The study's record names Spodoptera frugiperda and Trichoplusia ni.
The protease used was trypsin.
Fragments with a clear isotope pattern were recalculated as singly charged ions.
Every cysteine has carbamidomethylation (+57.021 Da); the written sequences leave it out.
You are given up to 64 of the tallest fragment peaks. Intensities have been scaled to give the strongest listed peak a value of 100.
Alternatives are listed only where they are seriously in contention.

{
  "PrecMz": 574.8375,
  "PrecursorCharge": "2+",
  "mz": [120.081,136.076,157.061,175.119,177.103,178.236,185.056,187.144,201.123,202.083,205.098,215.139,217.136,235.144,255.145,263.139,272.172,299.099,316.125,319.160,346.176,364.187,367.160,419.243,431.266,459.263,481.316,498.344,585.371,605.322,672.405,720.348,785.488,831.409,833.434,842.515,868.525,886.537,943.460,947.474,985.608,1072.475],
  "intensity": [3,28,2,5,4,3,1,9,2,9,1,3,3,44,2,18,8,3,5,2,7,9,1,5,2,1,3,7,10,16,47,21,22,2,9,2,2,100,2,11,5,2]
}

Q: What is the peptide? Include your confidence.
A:
1) YVTLSSPLLR 99%

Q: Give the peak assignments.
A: 136.076 -> immonium Y; 175.119 -> y1; 187.144 -> internal TL-CO; 201.123 -> internal VT; 215.139 -> internal TL; 235.144 -> a2; 263.139 -> b2; 346.176 -> b3-H2O; 364.187 -> b3; 459.263 -> b4-H2O; 481.316 -> y4-NH3; 498.344 -> y4; 585.371 -> y5; 672.405 -> y6; 785.488 -> y7; 868.525 -> y8-H2O; 886.537 -> y8; 985.608 -> y9

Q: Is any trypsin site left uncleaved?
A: None.

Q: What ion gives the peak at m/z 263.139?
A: m/z 263.139 = b2; the first 2 residues (YV), charge 1+.

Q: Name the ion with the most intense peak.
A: The signal at m/z 886.537 corresponds to y8, namely the last 8 residues (TLSSPLLR), charge 1+.